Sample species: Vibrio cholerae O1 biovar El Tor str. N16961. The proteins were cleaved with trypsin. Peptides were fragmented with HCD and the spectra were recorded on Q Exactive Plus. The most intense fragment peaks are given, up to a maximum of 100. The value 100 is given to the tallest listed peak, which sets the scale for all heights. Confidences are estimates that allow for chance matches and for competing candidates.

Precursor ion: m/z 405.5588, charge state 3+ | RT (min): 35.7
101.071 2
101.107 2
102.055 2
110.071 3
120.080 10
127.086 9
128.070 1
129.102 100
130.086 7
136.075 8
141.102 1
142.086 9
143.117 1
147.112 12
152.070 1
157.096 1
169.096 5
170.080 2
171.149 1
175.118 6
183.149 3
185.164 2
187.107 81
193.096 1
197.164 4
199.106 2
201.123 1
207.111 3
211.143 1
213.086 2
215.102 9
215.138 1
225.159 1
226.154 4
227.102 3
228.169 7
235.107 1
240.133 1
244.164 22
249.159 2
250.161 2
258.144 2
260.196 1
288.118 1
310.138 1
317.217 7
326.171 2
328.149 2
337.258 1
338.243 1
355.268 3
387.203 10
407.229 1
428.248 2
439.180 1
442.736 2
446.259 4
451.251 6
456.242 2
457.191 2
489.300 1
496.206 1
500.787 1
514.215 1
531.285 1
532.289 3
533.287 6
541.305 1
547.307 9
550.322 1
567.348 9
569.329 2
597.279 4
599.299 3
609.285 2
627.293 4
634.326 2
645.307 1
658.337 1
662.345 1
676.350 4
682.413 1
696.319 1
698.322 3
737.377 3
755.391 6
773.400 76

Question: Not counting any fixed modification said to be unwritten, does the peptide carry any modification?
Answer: None.

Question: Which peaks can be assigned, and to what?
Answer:
147.11,y1 +K
260.20,y2 +L
317.22,y3 +G
446.26,y4 +E
547.31,y5 +T
676.35,y6 +E
773.40,y7 +P
387.20,y7^2
451.25,y8^2 +K
500.79,y9^2 +V
550.32,y10^2 +V
215.10,b2 +DV
129.10,y1-H2O
130.09,y1-NH3
428.25,y4-H2O
658.34,y6-H2O
755.39,y7-H2O
442.74,y8-NH3^2
326.17,b6-NH3^2
187.11,a2
199.11,internal PE-CO
226.15,internal KP
227.10,internal PE
228.17,internal VK
288.12,internal TEG
310.14,internal PET-H2O
328.15,internal PET
456.24,internal KPET
457.19,internal PETE
514.22,internal PETEG
627.29,internal PETEGL
101.11,imm(K)
102.06,imm(E)

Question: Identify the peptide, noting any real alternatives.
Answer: {"DVVKPETEGLK": "high, 99%"}

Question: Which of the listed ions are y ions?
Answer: y1, y2, y3, y4, y5, y6, y7, y8, y9 and y10.